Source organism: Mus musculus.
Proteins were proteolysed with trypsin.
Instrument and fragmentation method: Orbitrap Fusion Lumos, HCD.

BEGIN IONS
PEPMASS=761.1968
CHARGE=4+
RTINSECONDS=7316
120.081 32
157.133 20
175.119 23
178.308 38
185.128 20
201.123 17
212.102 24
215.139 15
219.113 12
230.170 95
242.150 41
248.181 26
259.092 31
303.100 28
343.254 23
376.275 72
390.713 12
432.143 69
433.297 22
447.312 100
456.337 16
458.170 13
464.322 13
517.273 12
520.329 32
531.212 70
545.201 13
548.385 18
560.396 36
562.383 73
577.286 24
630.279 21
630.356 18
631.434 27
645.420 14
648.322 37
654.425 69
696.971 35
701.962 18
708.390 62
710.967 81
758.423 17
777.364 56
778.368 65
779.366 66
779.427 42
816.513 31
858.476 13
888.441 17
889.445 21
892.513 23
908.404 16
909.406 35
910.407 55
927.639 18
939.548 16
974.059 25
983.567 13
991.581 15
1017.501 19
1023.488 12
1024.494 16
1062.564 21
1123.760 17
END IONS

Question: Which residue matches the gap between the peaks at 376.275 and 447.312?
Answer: The distance between the peaks is 71.037, which fits the residue mass of alanine (A), 71.037.

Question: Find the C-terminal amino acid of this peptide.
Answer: Lysine (K).

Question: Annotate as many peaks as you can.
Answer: 120.081 F immonium, 230.170 whole tag, 343.254 b1, 376.275 y1, 447.312 y2, 456.337 b2, 458.170 int PNMD, 464.322 b4++, 545.201 int PNMDS, 560.396 y3, 562.383 b6++, 631.434 y4, 645.420 b8-H2O++, 654.425 b8++, 701.962 b9-H2O++, 710.967 b9++, 816.513 b11++, 927.639 b4, 939.548 b13++, 974.059 b14-H2O++, 1123.760 b6

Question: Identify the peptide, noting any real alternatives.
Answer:
1. [TMT6plex]-ILNK[TMT6plex]PVPSLPNMDSVFAEAIAK[TMT6plex]	0.99

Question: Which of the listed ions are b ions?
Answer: b1, b2, b4, b6, b8, b9, b11 and b13.

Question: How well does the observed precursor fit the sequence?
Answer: The calculated value is m/z 761.1974, and the resulting error is -0.7 ppm.

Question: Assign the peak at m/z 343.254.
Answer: m/z 343.254, ion b1, the first residue (I), charge 1+.